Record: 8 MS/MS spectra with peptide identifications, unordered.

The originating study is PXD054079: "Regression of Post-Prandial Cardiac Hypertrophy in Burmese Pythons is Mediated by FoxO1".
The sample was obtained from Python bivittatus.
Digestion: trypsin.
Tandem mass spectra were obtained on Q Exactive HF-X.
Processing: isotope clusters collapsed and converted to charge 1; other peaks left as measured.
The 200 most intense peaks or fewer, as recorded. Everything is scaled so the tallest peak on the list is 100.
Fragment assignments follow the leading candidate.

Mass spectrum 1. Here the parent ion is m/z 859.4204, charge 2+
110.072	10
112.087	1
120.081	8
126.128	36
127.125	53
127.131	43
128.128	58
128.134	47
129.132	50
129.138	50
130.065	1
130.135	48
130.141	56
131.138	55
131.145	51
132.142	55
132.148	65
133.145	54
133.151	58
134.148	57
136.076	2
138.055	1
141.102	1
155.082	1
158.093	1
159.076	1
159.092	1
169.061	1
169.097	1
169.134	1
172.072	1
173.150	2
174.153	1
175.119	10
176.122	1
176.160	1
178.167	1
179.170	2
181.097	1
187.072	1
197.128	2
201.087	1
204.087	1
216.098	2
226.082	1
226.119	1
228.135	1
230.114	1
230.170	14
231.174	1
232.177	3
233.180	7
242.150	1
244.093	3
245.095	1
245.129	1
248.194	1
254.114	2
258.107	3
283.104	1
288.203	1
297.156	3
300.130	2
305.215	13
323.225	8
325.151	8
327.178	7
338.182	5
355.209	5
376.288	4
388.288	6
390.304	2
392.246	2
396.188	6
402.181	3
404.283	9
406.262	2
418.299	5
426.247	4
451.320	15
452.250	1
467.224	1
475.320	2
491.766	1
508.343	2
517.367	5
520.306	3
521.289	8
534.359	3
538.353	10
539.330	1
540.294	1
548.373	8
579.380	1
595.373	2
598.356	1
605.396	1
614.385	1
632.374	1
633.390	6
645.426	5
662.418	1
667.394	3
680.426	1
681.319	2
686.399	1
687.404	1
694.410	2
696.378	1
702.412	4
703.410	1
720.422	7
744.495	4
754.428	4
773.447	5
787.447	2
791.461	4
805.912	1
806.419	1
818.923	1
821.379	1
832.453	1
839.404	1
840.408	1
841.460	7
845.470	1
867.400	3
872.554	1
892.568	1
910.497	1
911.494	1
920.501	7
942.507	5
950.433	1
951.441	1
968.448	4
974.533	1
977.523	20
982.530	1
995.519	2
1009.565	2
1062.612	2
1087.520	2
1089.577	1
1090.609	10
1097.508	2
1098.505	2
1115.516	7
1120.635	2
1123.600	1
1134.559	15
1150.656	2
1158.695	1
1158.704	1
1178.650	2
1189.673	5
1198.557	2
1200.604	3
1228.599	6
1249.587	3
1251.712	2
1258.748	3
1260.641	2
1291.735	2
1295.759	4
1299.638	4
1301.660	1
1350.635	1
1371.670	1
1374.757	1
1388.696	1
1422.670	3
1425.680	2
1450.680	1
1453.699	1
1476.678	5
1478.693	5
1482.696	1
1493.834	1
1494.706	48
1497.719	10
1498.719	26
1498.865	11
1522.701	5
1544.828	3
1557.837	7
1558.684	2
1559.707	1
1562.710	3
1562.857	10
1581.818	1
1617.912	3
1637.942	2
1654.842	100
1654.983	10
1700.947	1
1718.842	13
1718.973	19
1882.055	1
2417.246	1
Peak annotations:
132.15,reporter ion
128.13,reporter ion
133.15,reporter ion
134.15,reporter ion
130.14,reporter ion
132.14,reporter ion
131.14,reporter ion
133.15,reporter ion
127.13,reporter ion
131.15,reporter ion
129.13,reporter ion
129.14,reporter ion
130.14,reporter ion
128.13,reporter ion
127.13,reporter ion
126.13,reporter ion
305.22,cleaved tag
175.12,y1
521.29,b2
120.08,imm(F)
1115.52,b6
1228.60,b7
355.21,y3-CH4SO
1299.64,b8
426.25,y4-CH4SO
968.45,b5
402.18,y3-NH3
1200.60,a7
867.40,b4
406.26,b1
681.32,b3
1087.52,a6
1097.51,b6-H2O
787.45,y7-CH4SO
1098.51,b6-H2O isotope
112.09,imm(R-NH3)
158.09,y1-NH3
159.09,imm(W)
539.33,y5-CH4SO
686.40,y6-CH4SO
176.12,y1 isotope
840.41,a4 isotope
839.40,a4
951.44,b5-H2O isotope
950.43,b5-H2O
Assignment: [+304.2071]-TDC[+57.0215]WTFIAPM[+15.9949]R - 0.90
Precursor mass error: -1.5 ppm
Measured neutral mass: 1716.826 Da
Order not fixed by the main ion series: P9-M10

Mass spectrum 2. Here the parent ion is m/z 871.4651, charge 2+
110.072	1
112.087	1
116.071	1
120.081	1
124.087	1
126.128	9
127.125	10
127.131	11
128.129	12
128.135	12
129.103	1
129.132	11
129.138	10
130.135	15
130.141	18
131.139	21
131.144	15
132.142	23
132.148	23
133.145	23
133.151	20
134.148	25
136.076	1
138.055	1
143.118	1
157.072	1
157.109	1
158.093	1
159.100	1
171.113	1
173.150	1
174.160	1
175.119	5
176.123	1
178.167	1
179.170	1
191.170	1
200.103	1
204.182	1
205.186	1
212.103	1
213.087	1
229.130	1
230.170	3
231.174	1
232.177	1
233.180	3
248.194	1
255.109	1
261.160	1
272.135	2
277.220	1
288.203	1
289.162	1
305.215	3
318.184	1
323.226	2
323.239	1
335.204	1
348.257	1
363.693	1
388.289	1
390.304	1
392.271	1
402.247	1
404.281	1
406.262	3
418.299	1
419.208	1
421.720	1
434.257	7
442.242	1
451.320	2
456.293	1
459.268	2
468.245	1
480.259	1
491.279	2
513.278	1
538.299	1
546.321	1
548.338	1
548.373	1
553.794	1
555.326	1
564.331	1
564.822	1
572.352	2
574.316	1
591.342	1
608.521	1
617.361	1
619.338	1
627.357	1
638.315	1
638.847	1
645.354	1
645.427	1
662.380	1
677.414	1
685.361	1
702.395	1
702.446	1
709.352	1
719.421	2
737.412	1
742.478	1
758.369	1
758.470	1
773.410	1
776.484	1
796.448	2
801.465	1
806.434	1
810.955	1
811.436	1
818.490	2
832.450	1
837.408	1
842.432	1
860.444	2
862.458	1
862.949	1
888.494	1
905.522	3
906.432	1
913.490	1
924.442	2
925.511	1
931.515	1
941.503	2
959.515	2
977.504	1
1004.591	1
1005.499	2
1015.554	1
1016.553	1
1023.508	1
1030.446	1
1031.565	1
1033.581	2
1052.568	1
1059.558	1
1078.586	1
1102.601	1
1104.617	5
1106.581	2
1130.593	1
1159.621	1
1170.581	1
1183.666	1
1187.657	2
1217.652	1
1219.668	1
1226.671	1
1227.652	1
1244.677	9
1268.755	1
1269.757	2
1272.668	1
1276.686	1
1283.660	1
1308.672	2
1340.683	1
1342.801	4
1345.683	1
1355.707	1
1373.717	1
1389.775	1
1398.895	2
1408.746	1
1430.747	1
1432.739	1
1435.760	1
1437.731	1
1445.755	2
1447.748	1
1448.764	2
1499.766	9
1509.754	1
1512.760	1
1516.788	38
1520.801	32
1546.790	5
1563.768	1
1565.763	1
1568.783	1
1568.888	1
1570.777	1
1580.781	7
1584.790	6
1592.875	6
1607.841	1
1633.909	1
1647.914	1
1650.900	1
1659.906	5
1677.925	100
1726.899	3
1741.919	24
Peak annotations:
134.15,reporter ion
1741.92,p
133.15,reporter ion
132.15,reporter ion
132.14,reporter ion
131.14,reporter ion
133.15,reporter ion
130.14,reporter ion
131.14,reporter ion
130.14,reporter ion
128.14,reporter ion
128.13,reporter ion
129.13,reporter ion
127.13,reporter ion
129.14,reporter ion
127.13,reporter ion
126.13,reporter ion
1244.68,y12-CH4SO
434.26,b1
175.12,y1
1104.62,y10
305.22,cleaved tag
406.26,a1
905.52,y8
272.14,y2-NH3
459.27,y4
719.42,y6
818.49,y7
1106.58,b8-CH4SO
1033.58,y9
959.52,b7-CH4SO
1005.50,b7-H2O
860.44,b6-CH4SO
924.44,b6
1187.66,y11-CH4SO
491.28,b2
572.35,y5
1308.67,y12
773.41,b5-CH4SO
1219.67,b9-CH4SO
906.43,b6-H2O
120.08,imm(F)
1023.51,b7
574.32,b3-CH4SO
862.46,p-H2O++
289.16,y2
702.40,y6-NH3
442.24,y4-NH3
1170.58,b8
638.32,b3
645.35,b4-CH4SO
1276.69,b10-CH4SO
158.09,y1-NH3
837.41,b5
862.95,p-NH3++
555.33,y5-NH3
112.09,imm(R-NH3)
709.35,b4
402.25,y3
1340.68,b10
157.11,y1-H2O
888.49,y8-NH3
1283.66,b9
801.47,y7-NH3
176.12,y1 isotope
1389.78,b11-CH4SO
1435.76,b11-H2O
Assignment: [+304.2071]-EGM[+15.9949]AQSVFLGINR - 0.90
Precursor mass error: +0.2 ppm
Measured neutral mass: 1740.916 Da
Order not fixed by the main ion series: none

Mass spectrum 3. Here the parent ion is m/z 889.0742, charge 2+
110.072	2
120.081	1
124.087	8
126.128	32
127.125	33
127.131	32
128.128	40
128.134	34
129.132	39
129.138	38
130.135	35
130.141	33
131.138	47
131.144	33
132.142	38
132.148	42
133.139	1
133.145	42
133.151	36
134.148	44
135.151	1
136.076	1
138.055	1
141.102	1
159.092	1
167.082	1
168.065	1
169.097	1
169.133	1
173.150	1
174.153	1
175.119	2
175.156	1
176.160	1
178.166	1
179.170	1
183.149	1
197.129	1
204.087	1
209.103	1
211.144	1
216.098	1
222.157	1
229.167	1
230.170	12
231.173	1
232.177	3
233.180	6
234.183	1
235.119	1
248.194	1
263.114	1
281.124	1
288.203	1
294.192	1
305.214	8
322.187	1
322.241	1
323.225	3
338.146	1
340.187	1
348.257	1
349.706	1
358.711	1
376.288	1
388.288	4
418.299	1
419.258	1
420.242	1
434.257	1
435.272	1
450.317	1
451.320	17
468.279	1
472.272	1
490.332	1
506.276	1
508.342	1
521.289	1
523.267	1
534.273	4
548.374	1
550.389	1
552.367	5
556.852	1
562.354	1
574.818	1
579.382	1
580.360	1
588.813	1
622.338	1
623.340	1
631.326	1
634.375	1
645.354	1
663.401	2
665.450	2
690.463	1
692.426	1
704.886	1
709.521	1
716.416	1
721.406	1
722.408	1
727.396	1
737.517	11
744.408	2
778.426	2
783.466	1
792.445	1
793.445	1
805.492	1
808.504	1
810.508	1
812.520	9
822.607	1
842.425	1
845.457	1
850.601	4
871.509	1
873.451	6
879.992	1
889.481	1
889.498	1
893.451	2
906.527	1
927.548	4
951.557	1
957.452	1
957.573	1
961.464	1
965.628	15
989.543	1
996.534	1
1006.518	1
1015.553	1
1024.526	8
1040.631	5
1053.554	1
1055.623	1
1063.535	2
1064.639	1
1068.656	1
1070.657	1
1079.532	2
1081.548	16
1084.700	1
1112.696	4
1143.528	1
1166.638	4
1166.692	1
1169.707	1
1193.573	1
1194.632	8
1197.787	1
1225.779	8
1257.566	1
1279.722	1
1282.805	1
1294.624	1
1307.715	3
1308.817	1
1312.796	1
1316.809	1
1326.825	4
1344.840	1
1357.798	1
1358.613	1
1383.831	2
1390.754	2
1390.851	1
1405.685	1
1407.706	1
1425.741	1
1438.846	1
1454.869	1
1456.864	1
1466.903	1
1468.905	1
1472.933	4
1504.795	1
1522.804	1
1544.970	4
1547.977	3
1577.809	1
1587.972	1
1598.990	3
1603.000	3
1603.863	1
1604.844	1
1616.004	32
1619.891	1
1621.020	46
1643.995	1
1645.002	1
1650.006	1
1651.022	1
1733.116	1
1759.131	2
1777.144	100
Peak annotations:
1777.14,p
131.14,reporter ion
134.15,reporter ion
133.15,reporter ion
132.15,reporter ion
128.13,reporter ion
129.13,reporter ion
129.14,reporter ion
132.14,reporter ion
133.15,reporter ion
130.14,reporter ion
128.13,reporter ion
131.14,reporter ion
127.13,reporter ion
130.14,reporter ion
127.13,reporter ion
126.13,reporter ion
451.32,y1
965.63,b3
737.52,b1
812.52,y4
305.21,cleaved tag
1225.78,b5
552.37,y2
1040.63,y6
927.55,y5
1112.70,b4
850.60,b2
1326.83,b6
665.45,y3
709.52,a1
1308.82,b6-H2O
1197.79,a5
1084.70,a4
822.61,a2
120.08,imm(F)
556.85,b4++
135.15,reporter ion
133.14,reporter ion
Assignment: [+304.2071]-K[+304.2071]IDFLTK[+304.2071] - 0.99
Precursor mass error: +0.4 ppm
Measured neutral mass: 1776.134 Da
Order not fixed by the main ion series: none

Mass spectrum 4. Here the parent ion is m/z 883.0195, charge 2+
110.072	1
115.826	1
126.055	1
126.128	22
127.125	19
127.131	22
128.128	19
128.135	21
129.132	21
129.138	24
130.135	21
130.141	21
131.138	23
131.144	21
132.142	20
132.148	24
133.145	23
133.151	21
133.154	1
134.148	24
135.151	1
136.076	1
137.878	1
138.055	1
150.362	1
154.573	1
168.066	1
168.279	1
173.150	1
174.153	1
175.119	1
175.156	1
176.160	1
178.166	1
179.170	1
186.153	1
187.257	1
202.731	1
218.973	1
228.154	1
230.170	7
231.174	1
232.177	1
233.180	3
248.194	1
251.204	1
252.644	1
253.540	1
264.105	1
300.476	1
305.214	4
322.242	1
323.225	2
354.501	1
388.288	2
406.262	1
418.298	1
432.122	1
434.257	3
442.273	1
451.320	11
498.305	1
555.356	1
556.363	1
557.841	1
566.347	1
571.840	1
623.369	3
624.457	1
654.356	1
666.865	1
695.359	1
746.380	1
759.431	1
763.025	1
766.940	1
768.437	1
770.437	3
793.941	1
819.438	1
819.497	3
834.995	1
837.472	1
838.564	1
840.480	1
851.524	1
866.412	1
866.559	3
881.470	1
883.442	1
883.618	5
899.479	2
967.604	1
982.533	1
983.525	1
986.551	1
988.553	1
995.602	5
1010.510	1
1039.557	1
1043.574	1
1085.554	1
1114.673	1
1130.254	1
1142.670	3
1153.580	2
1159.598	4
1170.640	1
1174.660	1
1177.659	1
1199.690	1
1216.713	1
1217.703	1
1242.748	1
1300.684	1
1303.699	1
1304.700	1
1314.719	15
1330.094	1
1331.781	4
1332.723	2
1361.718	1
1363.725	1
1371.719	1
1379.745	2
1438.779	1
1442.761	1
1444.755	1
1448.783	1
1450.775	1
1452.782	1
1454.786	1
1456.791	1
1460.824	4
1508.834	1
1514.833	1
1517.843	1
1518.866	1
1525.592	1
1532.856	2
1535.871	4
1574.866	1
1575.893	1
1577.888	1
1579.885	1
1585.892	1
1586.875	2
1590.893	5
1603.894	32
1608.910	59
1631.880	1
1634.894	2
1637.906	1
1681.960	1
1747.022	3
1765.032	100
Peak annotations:
1765.03,p
132.15,reporter ion
134.15,reporter ion
129.14,reporter ion
133.15,reporter ion
131.14,reporter ion
126.13,reporter ion
127.13,reporter ion
133.15,reporter ion
130.14,reporter ion
130.14,reporter ion
129.13,reporter ion
131.14,reporter ion
128.14,reporter ion
132.14,reporter ion
127.13,reporter ion
128.13,reporter ion
1314.72,b6
451.32,y1
995.60,b3
1331.78,y6
305.21,cleaved tag
770.44,y4
434.26,b1
623.37,y3
1142.67,b4
866.56,b2
899.48,y5
1199.69,b5
1114.67,a4
967.60,a3
566.35,y2
838.56,a2
406.26,a1
133.15,reporter ion
571.84,b4++
135.15,reporter ion
Assignment: [+304.2071]-EK[+304.2071]EFGDK[+304.2071] - 0.99
Precursor mass error: +0.3 ppm
Measured neutral mass: 1764.024 Da
Order not fixed by the main ion series: none

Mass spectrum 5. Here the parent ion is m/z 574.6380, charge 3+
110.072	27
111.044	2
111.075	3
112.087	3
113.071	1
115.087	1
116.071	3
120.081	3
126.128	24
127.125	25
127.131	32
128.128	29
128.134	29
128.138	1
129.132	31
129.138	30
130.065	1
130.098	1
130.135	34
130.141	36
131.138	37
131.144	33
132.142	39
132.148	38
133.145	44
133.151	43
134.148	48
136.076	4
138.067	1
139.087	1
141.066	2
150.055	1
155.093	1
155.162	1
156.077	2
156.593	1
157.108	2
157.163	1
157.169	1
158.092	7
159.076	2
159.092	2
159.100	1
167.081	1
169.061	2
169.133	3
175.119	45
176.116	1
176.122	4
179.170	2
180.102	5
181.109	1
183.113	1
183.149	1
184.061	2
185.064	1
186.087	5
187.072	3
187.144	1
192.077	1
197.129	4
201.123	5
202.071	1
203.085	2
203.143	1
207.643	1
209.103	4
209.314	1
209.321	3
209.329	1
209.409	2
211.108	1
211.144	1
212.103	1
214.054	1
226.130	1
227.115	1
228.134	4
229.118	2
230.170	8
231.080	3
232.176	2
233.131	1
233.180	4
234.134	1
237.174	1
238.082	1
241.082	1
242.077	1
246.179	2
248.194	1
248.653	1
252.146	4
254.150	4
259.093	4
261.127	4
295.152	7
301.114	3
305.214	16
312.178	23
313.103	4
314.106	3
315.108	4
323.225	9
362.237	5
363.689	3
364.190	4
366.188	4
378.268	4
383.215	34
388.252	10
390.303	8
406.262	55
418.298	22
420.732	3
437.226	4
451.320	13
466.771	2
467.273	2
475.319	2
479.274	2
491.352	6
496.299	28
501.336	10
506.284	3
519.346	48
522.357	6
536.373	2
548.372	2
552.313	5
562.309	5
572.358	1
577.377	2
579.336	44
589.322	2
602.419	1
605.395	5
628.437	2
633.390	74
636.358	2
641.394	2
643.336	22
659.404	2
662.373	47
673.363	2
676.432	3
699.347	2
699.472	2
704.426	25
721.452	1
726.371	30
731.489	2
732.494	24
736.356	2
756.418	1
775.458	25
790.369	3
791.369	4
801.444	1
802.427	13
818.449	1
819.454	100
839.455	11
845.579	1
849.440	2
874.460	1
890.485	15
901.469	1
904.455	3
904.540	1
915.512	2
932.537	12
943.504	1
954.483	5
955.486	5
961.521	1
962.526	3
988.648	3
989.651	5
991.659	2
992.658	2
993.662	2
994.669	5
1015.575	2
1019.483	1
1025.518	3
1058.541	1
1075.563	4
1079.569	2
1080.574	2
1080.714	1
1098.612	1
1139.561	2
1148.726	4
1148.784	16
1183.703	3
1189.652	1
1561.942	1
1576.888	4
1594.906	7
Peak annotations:
819.45,b5
633.39,b3
406.26,b1
519.35,b2
134.15,reporter ion
175.12,y1
133.15,reporter ion
579.34,y5-CH4SO
133.15,reporter ion
132.14,reporter ion
132.15,reporter ion
131.14,reporter ion
130.14,reporter ion
383.22,y3
130.14,reporter ion
131.14,reporter ion
127.13,reporter ion
129.13,reporter ion
129.14,reporter ion
726.37,y6-CH4SO
128.13,reporter ion
128.13,reporter ion
496.30,y4
110.07,imm(H)
127.13,reporter ion
704.43,b4
126.13,reporter ion
312.18,y2
643.34,y5
305.21,cleaved tag
802.43,b5-NH3
932.54,b6
839.46,y7-CH4SO
501.34,b2-H2O
295.15,y2-NH3
158.09,y1-NH3
491.35,a2
186.09,internal NA
955.49,y8-CH4SO isotope
954.48,y8-CH4SO
605.40,a3
201.12,internal DL-CO
261.13,internal LM[+15.9949]
176.12,y1 isotope
209.10,internal AH
366.19,y3-NH3
228.13,internal LN
378.27,a1
187.07,internal AD
301.11,internal NAD
112.09,imm(R-NH3)
676.43,a4
111.08,imm(H) isotope
790.37,y6
1025.52,y9-CH4SO
1139.56,y10-CH4SO
1080.57,b7 isotope
157.11,y1-H2O
1015.58,b7-CH4SO
479.27,y4-NH3
1079.57,b7
915.51,b6-NH3
159.08,internal AD-CO
229.12,internal DL
248.65,y4++
801.44,b5-H2O
233.13,internal LM[+15.9949]-CO
128.14,reporter ion
181.11,internal AH-CO
904.54,a6
156.59,y2++
Assignment: [+304.2071]-TLNADLM[+15.9949]M[+15.9949]LAHR - 0.99
Precursor mass error: -0.2 ppm
Measured neutral mass: 1720.892 Da
Order not fixed by the main ion series: none

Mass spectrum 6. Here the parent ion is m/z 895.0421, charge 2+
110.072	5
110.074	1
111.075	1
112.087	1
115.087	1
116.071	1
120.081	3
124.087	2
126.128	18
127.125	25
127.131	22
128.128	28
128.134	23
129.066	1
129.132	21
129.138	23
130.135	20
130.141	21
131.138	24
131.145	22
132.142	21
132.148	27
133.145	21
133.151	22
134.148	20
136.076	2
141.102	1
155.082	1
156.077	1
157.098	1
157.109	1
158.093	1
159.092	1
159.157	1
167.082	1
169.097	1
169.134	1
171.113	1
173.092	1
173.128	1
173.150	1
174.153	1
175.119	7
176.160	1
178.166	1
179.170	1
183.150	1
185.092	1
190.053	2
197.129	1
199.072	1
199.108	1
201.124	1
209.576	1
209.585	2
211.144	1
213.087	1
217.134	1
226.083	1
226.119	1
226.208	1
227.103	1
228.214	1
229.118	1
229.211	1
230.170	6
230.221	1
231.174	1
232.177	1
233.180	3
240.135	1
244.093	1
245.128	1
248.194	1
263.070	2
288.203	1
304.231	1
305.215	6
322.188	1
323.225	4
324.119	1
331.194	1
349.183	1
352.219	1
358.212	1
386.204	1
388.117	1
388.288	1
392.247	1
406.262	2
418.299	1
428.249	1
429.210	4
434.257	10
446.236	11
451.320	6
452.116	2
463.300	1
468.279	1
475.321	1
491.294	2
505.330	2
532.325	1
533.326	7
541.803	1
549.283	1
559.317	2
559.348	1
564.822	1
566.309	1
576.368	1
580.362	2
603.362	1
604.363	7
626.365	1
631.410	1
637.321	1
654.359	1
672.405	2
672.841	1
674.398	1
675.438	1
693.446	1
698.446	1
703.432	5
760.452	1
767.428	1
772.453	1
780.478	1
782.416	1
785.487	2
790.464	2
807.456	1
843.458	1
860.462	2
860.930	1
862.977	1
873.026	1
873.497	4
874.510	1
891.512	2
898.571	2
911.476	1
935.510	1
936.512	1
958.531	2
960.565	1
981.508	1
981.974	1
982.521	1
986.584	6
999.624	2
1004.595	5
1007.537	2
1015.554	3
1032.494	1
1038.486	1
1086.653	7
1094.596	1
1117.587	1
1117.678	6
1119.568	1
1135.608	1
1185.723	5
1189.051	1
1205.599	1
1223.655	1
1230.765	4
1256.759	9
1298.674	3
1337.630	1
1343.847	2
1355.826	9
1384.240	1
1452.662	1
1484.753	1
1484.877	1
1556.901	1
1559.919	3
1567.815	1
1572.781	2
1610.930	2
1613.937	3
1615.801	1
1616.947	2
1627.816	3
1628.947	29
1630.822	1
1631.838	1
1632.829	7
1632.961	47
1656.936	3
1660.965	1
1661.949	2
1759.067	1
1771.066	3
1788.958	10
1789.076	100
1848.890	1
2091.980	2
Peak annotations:
1789.08,p
128.13,reporter ion
132.15,reporter ion
127.13,reporter ion
131.14,reporter ion
129.14,reporter ion
128.13,reporter ion
131.15,reporter ion
133.15,reporter ion
127.13,reporter ion
133.15,reporter ion
132.14,reporter ion
129.13,reporter ion
130.14,reporter ion
130.14,reporter ion
134.15,reporter ion
126.13,reporter ion
446.24,y4
434.26,b1
1355.83,y13
1256.76,y12
604.36,b3
175.12,y1
1086.65,y10
533.33,b2
986.58,b7-H2O
305.22,cleaved tag
1117.68,b8
1004.60,b7
1185.72,y11
703.43,b4
873.50,b6-H2O
429.21,y4-NH3
1230.77,b9
559.32,y5
891.51,b6
672.41,y6
785.49,y7
505.33,a2
999.62,y9
406.26,a1
1343.85,b10
790.46,b5
898.57,y8
112.09,imm(R-NH3)
158.09,y1-NH3
245.13,y2-NH3
772.45,b5-H2O
576.37,a3
675.44,a4
349.18,y3
157.11,y1-H2O
Assignment: [+304.2071]-EVAVSTLLLIPSSR - 0.99
Precursor mass error: +0.8 ppm
Measured neutral mass: 1788.070 Da
Order not fixed by the main ion series: none

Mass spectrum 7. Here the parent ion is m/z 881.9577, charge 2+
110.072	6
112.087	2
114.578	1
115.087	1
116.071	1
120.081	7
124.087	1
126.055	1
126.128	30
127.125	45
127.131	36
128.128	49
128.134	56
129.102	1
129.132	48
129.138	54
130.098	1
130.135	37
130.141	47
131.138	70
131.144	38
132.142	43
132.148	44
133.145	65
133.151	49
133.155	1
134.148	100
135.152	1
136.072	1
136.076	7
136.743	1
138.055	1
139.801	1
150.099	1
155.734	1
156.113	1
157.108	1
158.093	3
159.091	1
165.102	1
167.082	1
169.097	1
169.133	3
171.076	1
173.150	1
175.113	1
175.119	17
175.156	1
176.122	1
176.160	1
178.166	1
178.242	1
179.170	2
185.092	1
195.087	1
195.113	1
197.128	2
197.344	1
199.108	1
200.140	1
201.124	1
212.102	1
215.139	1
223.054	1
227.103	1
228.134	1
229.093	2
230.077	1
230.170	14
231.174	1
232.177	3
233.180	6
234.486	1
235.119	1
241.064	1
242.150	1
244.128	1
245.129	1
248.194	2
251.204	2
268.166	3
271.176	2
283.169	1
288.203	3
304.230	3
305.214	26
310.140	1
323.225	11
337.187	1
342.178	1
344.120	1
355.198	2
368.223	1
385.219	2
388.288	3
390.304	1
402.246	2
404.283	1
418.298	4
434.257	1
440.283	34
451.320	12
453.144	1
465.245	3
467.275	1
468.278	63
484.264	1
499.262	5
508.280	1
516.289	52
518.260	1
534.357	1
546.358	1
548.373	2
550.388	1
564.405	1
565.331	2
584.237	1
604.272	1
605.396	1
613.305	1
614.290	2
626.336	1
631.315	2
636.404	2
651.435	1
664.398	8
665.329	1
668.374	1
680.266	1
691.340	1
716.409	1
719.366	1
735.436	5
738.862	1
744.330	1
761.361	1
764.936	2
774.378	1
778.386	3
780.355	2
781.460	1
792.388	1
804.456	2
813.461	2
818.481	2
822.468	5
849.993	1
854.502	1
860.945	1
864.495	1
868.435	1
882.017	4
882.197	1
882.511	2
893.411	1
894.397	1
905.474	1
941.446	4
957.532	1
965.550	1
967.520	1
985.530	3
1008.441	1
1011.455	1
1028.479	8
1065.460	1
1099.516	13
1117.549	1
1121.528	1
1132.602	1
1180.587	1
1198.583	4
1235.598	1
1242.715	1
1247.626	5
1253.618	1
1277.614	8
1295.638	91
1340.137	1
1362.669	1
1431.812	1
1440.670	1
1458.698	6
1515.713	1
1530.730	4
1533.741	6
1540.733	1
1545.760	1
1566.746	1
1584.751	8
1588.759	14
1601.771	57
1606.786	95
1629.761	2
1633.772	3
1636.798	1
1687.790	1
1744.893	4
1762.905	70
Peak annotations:
134.15,reporter ion
1295.64,y11
131.14,reporter ion
1762.91,p
133.15,reporter ion
468.28,b1
128.13,reporter ion
129.14,reporter ion
516.29,y4
133.15,reporter ion
128.13,reporter ion
129.13,reporter ion
130.14,reporter ion
127.13,reporter ion
132.15,reporter ion
132.14,reporter ion
131.14,reporter ion
130.14,reporter ion
127.13,reporter ion
440.28,a1
126.13,reporter ion
305.21,cleaved tag
175.12,y1
1099.52,y9
1028.48,y8
664.40,b3
136.08,imm(Y)
120.08,imm(F)
1458.70,b10-NH3
1247.63,b8
822.47,b5
735.44,b4
499.26,y4-NH3
941.45,y7
1198.58,y10
288.20,y2
169.13,internal PV-CO
778.39,y6
268.17,internal PVA
985.53,b6
158.09,y1-NH3
636.40,a3
197.13,internal PV
804.46,b5-H2O
385.22,y3-NH3
631.32,y5
565.33,b2
614.29,y5-NH3
271.18,y2-NH3
355.20,internal PVAS
402.25,y3
229.09,internal NN
112.09,imm(R-NH3)
1011.46,y8-NH3
967.52,b6-H2O
1132.60,b7
157.11,y1-H2O
518.26,internal PVASY
342.18,internal NNL
665.33,internal PVASYF
344.12,internal DNN
228.13,internal NL
761.36,y6-NH3
957.53,a6
200.14,internal NL-CO
613.31,y5-H2O
135.15,reporter ion
230.08,internal DN
176.12,y1 isotope
133.16,reporter ion
Assignment: [+304.2071]-YPVASYFDNNLR - 0.99
Precursor mass error: -0.1 ppm
Measured neutral mass: 1761.901 Da
Order not fixed by the main ion series: none

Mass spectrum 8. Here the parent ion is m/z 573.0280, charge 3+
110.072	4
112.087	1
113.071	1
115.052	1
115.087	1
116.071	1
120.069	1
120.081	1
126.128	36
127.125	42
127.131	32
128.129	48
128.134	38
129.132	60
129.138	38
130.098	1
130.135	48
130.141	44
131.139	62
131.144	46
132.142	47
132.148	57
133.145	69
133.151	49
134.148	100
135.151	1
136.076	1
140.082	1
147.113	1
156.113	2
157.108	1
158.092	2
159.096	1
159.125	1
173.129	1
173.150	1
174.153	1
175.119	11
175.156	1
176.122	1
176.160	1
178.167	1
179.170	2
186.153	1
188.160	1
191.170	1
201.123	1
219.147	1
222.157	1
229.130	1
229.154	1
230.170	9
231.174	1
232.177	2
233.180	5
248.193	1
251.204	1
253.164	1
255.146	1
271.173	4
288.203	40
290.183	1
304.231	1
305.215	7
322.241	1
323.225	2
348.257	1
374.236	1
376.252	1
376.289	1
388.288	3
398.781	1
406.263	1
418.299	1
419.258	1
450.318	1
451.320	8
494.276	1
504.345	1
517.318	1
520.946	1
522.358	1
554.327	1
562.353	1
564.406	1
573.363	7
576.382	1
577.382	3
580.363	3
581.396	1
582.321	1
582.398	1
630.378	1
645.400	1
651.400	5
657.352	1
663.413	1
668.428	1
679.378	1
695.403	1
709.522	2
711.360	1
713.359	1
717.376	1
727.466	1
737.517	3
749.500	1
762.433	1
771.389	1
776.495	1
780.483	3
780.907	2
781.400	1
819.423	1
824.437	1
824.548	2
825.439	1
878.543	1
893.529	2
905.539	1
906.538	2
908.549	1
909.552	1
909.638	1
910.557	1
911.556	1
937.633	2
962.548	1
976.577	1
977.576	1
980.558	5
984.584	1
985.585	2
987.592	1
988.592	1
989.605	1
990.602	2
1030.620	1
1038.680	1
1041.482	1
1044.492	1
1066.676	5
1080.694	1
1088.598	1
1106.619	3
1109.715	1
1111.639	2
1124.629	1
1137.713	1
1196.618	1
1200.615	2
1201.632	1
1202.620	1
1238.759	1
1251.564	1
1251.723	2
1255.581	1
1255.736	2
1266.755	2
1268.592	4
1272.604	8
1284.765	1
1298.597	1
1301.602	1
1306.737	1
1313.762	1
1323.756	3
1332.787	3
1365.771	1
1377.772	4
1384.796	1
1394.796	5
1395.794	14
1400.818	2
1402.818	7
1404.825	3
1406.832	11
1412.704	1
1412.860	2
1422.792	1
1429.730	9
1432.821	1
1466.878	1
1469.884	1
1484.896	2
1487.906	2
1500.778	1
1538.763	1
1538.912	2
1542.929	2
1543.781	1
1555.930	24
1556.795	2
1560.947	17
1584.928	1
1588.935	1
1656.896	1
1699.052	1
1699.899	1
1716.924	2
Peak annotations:
134.15,reporter ion
133.15,reporter ion
131.14,reporter ion
129.13,reporter ion
132.15,reporter ion
133.15,reporter ion
128.13,reporter ion
130.14,reporter ion
132.14,reporter ion
131.14,reporter ion
130.14,reporter ion
127.13,reporter ion
129.14,reporter ion
128.13,reporter ion
126.13,reporter ion
127.13,reporter ion
451.32,y1
305.22,cleaved tag
651.40,y3
1066.68,b4
980.56,y6
580.36,y2
737.52,b1
824.55,b2
1266.76,b6
893.53,y5
709.52,a1
937.63,b3
1137.71,b5
909.64,a3
1038.68,a4
1238.76,a6
1109.72,a5
135.15,reporter ion
762.43,y4-H2O
962.55,y6-H2O
562.35,y2-H2O
Assignment: [+304.2071]-K[+304.2071]SLEAEK[+304.2071] - 0.90
Precursor mass error: +1.1 ppm
Measured neutral mass: 1716.062 Da
Order not fixed by the main ion series: none